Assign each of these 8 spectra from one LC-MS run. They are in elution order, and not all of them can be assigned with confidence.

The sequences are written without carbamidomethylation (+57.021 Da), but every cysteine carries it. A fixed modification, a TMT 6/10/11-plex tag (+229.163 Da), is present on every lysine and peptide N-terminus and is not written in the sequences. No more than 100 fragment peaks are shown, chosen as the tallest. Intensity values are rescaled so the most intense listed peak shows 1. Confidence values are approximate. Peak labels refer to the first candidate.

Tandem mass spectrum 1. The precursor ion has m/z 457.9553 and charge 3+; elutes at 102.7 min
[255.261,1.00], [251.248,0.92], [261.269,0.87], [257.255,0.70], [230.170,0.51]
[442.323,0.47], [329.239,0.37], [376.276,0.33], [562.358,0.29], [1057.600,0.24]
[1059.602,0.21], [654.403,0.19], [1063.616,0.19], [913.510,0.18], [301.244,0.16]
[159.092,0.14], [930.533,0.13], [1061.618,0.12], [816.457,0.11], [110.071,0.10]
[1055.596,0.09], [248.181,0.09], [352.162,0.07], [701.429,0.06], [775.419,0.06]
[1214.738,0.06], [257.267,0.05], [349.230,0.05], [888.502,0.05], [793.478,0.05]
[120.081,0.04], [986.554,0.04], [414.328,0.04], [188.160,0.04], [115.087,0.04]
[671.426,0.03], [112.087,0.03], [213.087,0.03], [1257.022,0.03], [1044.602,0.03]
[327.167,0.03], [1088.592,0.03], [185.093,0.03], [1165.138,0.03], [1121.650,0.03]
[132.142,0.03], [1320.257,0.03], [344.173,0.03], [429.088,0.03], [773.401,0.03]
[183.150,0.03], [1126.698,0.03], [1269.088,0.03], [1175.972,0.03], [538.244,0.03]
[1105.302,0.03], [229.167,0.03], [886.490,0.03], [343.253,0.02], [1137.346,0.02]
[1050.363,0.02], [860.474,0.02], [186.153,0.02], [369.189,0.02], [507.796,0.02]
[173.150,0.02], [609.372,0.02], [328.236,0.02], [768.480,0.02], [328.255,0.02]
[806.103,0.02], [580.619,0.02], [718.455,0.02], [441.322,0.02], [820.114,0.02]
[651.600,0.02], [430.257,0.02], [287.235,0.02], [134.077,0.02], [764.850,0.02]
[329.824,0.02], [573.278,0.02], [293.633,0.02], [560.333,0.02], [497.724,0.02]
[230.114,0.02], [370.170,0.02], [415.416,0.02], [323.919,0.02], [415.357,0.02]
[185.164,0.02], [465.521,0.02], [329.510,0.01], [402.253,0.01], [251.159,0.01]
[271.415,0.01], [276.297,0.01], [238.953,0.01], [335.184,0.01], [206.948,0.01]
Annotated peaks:
376.276  y1
562.358  y2
718.455  y3
930.533  y5
329.239  b1
442.323  b2
654.403  b4
701.429  y3-NH3
816.457  y4-NH3
913.510  y5-NH3
793.478  b5-NH3
301.244  a1
414.328  a2
369.189  internal PDR
112.087  immonium R-NH3
159.092  immonium W
230.170  tag ion
Suggested sequence: VIPDRWK
ID confidence: moderate, 75%

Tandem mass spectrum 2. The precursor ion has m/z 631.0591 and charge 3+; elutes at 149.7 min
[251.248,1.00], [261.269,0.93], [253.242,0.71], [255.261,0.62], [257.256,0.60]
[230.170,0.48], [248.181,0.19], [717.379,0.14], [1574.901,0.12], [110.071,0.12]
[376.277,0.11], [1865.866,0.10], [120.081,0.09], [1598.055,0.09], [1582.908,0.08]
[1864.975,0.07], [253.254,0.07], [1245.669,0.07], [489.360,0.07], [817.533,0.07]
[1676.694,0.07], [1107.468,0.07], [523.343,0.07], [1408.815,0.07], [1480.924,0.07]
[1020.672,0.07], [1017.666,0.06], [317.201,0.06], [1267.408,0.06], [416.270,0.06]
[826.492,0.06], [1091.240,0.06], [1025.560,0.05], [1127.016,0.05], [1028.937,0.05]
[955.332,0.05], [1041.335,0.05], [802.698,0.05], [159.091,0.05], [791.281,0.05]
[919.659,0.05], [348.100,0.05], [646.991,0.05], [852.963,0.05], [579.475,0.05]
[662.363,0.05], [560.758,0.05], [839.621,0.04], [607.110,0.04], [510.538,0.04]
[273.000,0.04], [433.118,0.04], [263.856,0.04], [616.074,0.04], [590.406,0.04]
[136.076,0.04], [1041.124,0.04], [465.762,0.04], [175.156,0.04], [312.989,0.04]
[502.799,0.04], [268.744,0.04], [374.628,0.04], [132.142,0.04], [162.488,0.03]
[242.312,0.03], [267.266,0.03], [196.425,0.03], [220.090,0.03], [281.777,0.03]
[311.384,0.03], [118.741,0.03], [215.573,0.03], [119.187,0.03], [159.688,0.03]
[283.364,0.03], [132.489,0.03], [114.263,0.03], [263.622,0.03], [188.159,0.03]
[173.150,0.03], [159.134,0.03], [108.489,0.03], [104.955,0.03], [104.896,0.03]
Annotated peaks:
376.277  y1
489.360  y2
590.406  y3
817.533  y5
317.201  b1
416.270  b2
717.379  b4
159.091  immonium W
230.170  tag ion
Suggested sequence: SVWDKLNTLK
ID confidence: high, 90%
Backbone bonds with an ion: 7 of 9 | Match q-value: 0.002

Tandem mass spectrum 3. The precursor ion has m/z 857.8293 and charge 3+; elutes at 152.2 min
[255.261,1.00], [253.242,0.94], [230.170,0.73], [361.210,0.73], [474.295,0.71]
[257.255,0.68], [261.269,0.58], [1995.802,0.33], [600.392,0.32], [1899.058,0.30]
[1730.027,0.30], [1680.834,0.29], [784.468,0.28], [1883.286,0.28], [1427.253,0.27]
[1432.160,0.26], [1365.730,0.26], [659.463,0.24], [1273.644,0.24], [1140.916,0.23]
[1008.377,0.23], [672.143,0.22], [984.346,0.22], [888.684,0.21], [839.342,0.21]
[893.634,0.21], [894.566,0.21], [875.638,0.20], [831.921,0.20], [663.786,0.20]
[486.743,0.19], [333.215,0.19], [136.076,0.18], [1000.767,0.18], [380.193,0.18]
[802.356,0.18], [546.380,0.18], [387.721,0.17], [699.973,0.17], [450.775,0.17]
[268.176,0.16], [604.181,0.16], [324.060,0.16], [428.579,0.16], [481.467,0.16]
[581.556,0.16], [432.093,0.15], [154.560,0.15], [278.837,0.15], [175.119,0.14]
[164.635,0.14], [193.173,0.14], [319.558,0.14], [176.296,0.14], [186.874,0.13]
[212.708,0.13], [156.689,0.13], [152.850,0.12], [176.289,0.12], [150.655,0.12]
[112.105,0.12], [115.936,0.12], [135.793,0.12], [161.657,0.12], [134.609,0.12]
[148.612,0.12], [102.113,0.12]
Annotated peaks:
175.119  y1
784.468  y7
361.210  b1
474.295  b2
333.215  a1
136.076  immonium Y
230.170  tag ion
Suggested sequence: MIPPNASLVKYDNPVLVSR
ID confidence: very low, 30%

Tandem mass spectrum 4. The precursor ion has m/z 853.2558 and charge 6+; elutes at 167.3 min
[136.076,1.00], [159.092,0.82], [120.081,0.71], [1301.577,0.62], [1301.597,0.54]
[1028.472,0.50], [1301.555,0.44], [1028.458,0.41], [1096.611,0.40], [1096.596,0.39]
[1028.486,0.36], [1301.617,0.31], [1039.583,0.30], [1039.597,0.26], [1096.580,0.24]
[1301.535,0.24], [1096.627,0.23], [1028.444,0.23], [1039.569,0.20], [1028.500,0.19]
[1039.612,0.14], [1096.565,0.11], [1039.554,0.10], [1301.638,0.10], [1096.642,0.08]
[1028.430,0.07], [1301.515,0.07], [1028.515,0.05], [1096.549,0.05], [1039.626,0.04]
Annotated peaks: nothing assigned
Suggested sequence: unknown

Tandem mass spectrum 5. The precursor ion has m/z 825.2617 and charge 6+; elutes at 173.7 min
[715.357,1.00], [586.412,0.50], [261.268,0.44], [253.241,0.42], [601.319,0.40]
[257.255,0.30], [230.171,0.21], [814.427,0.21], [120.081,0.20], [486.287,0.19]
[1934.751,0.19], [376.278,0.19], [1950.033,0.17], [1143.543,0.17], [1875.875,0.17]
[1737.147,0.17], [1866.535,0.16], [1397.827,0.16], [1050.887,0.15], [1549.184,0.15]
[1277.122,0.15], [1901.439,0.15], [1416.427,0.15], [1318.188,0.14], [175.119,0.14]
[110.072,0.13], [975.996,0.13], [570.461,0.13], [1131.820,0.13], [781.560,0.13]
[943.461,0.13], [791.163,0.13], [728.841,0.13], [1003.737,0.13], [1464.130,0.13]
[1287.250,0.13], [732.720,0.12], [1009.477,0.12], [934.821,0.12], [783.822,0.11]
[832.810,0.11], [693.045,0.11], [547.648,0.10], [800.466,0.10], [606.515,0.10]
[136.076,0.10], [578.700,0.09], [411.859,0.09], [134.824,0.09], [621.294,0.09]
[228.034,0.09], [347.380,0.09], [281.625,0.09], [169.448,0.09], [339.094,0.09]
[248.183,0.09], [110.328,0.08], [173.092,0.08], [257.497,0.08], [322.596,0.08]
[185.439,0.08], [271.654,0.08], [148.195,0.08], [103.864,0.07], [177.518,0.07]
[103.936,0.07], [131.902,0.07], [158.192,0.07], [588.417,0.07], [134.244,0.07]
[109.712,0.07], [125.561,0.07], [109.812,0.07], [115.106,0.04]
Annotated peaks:
175.119  y1
486.287  b3
601.319  b4
715.357  b5
814.427  b6
943.461  b7
1143.543  b9
110.072  immonium H
120.081  immonium F
230.171  tag ion
Suggested sequence: ANADNVEAEFVVESAEKPGHAICEFAQKHDATFIVTGTR
ID confidence: low, 60%

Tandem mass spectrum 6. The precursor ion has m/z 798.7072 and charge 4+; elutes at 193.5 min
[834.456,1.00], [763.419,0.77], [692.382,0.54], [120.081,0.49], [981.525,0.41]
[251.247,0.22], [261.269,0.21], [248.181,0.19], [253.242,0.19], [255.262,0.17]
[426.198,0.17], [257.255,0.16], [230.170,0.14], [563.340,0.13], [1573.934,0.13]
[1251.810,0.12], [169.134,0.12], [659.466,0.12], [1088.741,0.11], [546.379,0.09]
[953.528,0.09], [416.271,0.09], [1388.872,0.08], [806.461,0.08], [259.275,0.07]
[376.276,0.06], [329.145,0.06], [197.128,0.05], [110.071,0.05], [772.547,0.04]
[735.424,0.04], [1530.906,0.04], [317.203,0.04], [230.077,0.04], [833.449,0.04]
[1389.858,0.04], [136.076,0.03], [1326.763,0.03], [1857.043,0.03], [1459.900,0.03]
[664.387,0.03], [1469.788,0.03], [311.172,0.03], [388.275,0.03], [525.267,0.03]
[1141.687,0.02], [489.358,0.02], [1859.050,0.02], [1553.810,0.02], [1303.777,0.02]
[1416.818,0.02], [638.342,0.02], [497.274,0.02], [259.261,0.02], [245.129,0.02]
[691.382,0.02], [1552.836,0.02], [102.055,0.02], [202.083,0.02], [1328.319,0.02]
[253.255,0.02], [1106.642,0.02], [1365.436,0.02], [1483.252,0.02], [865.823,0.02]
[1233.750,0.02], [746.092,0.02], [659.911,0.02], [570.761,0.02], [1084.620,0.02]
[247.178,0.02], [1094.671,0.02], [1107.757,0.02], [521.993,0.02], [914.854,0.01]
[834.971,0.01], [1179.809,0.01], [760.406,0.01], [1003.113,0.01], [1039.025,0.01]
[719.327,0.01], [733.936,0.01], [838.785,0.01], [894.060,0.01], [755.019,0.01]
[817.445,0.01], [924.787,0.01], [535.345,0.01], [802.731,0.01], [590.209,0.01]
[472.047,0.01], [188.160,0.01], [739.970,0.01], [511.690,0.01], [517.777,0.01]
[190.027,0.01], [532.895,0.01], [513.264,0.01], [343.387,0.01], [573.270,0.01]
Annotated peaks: nothing assigned
Suggested sequence: no confident match

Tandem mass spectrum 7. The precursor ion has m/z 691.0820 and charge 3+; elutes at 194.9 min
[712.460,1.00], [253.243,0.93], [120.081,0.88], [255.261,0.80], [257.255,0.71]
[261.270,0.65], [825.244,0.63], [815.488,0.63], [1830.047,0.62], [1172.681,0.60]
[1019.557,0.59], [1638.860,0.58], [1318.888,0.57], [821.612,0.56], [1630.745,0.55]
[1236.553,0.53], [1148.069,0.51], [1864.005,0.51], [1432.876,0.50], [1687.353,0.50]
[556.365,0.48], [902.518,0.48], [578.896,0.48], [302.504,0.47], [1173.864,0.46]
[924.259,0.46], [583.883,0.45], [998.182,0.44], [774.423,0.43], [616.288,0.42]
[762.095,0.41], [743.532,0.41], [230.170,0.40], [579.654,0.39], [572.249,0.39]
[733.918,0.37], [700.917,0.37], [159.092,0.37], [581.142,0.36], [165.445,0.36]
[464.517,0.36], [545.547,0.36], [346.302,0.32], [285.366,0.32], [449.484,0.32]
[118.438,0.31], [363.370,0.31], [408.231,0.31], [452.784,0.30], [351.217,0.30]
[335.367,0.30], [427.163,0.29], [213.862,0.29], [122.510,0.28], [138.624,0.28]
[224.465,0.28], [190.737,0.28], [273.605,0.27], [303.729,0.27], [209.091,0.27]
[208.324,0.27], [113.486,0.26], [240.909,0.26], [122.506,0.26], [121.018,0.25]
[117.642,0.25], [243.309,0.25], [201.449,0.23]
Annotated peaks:
815.488  y6
556.365  b4
712.460  b6
120.081  immonium F
230.170  tag ion
Suggested sequence: IVGGVGLGNIFDGGPIK
ID confidence: low, 40%

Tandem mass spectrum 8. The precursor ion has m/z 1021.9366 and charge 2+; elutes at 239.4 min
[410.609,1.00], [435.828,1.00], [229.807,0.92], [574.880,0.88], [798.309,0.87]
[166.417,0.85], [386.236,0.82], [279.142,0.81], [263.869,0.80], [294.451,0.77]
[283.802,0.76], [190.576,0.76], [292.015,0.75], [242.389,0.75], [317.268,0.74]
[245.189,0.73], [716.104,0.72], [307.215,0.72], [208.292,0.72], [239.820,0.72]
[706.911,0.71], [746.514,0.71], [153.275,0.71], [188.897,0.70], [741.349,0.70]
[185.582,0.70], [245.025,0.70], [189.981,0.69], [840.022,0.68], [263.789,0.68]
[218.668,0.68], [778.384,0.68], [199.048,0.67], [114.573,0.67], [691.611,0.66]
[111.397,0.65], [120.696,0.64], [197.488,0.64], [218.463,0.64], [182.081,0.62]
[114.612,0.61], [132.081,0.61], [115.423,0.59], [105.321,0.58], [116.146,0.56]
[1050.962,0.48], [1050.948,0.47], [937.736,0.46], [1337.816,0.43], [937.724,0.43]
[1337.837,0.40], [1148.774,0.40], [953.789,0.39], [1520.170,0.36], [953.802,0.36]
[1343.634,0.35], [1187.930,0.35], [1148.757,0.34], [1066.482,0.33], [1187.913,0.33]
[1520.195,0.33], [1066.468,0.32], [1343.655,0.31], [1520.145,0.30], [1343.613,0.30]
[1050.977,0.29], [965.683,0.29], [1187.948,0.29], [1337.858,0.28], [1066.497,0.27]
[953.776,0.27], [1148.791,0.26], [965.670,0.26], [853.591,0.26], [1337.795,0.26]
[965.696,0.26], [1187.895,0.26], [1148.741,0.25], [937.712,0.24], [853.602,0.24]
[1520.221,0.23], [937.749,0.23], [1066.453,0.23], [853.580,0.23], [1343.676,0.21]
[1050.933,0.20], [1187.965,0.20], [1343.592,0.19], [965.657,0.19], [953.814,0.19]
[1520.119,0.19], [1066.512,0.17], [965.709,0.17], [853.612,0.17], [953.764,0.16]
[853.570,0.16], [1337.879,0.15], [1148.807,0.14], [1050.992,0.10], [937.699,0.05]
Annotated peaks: nothing assigned
Suggested sequence: no peptide assigned

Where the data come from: The sample under study is from Mytilus galloprovincialis. Recorded for this sample: run type: fraction series; material: gills; mixed conditions: control, solvent control (acetone) and TDCPP 10 µg/L at 7 and 28 days; extract: high pH reversed-phase peptide fraction; fraction: fraction 8. Peptides were produced with trypsin as the protease. MS used: LTQ Orbitrap Elite.